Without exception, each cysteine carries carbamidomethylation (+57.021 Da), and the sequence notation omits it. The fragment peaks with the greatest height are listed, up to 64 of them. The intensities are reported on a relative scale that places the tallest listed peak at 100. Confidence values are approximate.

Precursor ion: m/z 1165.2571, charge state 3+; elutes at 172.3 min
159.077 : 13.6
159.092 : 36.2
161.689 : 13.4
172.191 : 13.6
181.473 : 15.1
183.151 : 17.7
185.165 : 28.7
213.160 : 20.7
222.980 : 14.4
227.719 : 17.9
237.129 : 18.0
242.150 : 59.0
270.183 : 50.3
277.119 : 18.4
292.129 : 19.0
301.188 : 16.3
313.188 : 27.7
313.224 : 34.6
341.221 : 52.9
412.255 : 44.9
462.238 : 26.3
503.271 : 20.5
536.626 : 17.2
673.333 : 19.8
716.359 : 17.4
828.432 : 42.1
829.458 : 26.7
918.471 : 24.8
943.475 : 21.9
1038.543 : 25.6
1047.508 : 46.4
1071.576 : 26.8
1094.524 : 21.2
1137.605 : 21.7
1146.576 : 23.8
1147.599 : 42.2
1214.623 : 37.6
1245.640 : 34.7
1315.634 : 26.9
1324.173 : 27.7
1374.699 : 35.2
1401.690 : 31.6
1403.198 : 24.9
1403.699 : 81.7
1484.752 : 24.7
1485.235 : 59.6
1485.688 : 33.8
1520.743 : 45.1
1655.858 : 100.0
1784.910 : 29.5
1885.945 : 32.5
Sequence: VIGALAYGTGYGALN(+0.98)WTEPALEVVEVCRPCVK 80%
Neutral mass: 3492.749 Da
Annotated peaks:
  503.271 y4
  918.471 y7
  1047.508 y8
  1146.576 y9
  1245.640 y10
  1374.699 y11
  1655.858 y14
  828.432 y14^2+
  1784.910 y15
  1885.945 y16
  943.475 y16^2+
  1214.623 y21^2+
  1403.699 y25^2+
  1485.235 y26^2+
  1520.743 y27^2+
  213.160 b2
  270.183 b3
  341.221 b4
  1315.634 y23-H2O^2+
  185.165 a2
  313.224 a4
  159.077 internal GT
  242.150 internal IGA
  292.129 internal AYG
  313.188 internal GALA
  159.092 W immonium

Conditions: Sample source (organism): Arabidopsis thaliana. Digestion protease: trypsin.